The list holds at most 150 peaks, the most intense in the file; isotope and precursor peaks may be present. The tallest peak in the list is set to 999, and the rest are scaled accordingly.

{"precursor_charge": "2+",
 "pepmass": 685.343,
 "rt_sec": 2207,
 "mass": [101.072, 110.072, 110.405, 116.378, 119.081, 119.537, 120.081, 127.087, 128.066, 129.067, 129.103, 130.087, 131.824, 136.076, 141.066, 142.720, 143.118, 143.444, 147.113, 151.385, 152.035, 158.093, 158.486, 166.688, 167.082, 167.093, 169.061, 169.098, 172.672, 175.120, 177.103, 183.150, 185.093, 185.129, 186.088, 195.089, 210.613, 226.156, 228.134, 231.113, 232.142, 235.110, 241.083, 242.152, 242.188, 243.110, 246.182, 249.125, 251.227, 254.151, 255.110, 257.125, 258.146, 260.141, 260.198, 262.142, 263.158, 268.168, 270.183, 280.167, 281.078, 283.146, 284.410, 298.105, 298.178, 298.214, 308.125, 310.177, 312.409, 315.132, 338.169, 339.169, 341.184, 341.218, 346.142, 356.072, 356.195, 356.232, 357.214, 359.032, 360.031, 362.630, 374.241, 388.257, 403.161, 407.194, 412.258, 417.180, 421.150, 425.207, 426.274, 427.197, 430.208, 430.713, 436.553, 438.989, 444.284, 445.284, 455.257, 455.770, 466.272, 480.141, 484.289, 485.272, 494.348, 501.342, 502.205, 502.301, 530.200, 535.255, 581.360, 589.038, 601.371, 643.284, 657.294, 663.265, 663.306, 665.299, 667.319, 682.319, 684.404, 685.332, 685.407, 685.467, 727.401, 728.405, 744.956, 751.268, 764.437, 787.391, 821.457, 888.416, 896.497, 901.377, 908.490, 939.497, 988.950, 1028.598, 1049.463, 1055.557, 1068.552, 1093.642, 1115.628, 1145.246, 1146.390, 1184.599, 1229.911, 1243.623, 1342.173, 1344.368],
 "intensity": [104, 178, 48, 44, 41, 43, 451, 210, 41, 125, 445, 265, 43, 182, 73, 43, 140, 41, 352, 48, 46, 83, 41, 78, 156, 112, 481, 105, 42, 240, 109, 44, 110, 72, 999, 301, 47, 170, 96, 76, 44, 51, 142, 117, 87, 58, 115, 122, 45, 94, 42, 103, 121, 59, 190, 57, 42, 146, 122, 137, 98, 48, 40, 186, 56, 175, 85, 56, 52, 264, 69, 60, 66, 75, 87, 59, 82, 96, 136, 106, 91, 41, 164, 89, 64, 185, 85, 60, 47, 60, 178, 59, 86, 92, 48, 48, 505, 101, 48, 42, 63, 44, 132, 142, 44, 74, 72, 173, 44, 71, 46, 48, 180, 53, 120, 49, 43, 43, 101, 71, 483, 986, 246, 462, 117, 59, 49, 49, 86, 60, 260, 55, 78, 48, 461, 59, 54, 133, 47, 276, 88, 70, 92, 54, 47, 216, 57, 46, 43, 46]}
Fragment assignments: 147.113 y1, 246.182 y2, 374.241 y3, 502.301 y4, 601.371 y5, 764.437 y6, 821.457 y7, 908.490 y8, 1055.557 y9, 1184.599 y10, 186.088 b2, 315.132 b3, 129.103 y1-18, 130.087 y1-17, 356.232 y3-18, 357.214 y3-17, 484.289 y4-18, 485.272 y4-17, 169.061 b2-17, 298.105 b3-17, 158.093 a2, 308.125 int SGY, 356.195 int VQQ, 407.194 int SGYV, 101.072 Q immonium, 120.081 F immonium, 136.076 Y immonium
Possible sequences: {"GQEFSGYVQQVK": "99%"}
Elemental formula: C61H92N16O20
Monoisotopic mass: 1368.6674 Da
Share of listed intensity explained: 35%
Bonds covered: 10 of 11
Species: Homo sapiens
Measured neutral mass: 1368.671 Da

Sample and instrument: Sample species: Homo sapiens. Conditions of this sample: clinical group: histologically normal; time: adult; material: heart; extract: basic reversed-phase peptide fractionation; method: basic reversed-phase fractionation, LTQ Orbitrap Velos; fraction: 18. The experiment used HCD for fragmentation.